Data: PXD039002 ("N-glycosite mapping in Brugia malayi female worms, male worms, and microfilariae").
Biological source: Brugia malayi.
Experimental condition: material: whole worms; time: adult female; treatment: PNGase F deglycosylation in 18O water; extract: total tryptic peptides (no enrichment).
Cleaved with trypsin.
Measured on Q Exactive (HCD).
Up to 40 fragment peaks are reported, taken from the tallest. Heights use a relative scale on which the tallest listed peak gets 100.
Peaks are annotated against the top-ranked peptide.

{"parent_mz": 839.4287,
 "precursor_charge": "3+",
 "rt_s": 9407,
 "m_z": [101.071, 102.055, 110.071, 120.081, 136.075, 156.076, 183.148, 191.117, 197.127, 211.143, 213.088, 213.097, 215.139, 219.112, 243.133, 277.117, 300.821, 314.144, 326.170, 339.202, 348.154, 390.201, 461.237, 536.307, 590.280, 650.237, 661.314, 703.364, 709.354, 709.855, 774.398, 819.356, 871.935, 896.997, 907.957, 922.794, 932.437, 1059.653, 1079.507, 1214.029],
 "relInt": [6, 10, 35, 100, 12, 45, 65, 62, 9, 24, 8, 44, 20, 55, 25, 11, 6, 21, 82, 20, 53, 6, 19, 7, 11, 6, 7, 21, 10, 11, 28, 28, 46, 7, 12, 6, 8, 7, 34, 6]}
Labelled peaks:
156.076,y1 +H
213.097,y2 +G
314.144,y3 +T
819.356,y7
932.437,y8 +L
1079.507,y9 +F
709.354,y12²⁺ +PLQ
871.935,y15²⁺ +PLD
219.112,b2 +AF
348.154,b3 +E
461.237,b4 +I
590.280,b5 +E
703.364,b6 +I
774.398,b7 +A
191.117,a2
183.148,internal-PL-CO
197.127,internal-LT-H2O
211.143,internal-PL
215.139,internal-LT
243.133,internal-EI
277.117,internal-FE
326.170,internal-PLD
339.202,internal-PLQ
390.201,internal-FEI
536.307,internal-PLDPL
101.071,Q immonium
102.055,E immonium
110.071,H immonium
120.081,F immonium
136.075,Y immonium
709.855,y12²⁺ isotope
Rank 1: AFEIEIAPLDPLQFLNYDLTGH
P(correct): 0.99
Mods: none | Calculated mass: 2515.2635 Da | Precursor mass error: +0.3 ppm | Intensity explained: 93% | Protein's organism: Brugia malayi | Neutral mass: 2515.264 Da | Termini: one end was not made by the enzyme | Order not shown by the fragments: A1-F2, P8-D10, P11-Q13, N16-L19